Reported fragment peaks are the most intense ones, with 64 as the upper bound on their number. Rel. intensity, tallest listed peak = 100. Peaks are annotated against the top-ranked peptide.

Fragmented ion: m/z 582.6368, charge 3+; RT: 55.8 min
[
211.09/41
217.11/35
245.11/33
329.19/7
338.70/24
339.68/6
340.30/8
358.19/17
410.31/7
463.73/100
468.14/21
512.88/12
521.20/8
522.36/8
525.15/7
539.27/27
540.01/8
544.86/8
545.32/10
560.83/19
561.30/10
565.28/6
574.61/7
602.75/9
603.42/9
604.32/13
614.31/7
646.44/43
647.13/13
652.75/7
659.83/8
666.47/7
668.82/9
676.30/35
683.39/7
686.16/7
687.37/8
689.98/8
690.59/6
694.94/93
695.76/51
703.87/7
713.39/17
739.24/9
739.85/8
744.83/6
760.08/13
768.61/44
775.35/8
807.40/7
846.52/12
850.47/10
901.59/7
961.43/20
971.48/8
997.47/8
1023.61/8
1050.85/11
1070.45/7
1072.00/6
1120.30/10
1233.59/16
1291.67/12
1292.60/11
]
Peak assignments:
463.73  y15 3+
694.94  y15 2+
768.61  y16 2+
646.44  y14 2+
211.09  b2
676.30  y7
539.27  y6
338.70  y7 2+
468.14  y5
961.43  y10
358.19  b3
604.32  b12 2+
512.88  y16 3+
846.52  y9
1291.67  y14
1292.60  y14 M+1
739.24  b16 2+
668.82  b14 2+
602.75  y13 2+
340.30  y3
971.48  b10
544.86  y17 3+
521.20  y6-H2O
775.35  y8
1070.45  b11
703.87  b15 2+
565.28  y12-H2O 2+
What it could be:
- LPFPSGSVDAVHAGAALH [firm]
Calculated mass: 1744.8897 Da
Mass error: -0.6 ppm
Backbone bonds with an ion: 14 of 17
Precursor neutral mass: 1744.889 Da
Termini: one end was not made by the enzyme

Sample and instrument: Organism: Arabidopsis thaliana. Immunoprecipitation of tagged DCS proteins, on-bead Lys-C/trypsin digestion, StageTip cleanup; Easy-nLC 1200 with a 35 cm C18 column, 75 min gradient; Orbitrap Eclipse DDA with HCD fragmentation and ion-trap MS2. Conditions of this sample: genotype: DCS6 overexpression (YFP tag); treatment: immunoprecipitation bait DCS6 (YFP tag). The peptides come from proteins digested with trypsin. The fragmentation method was HCD. Low-resolution MS/MS; allow 0.5 m/z on fragment masses.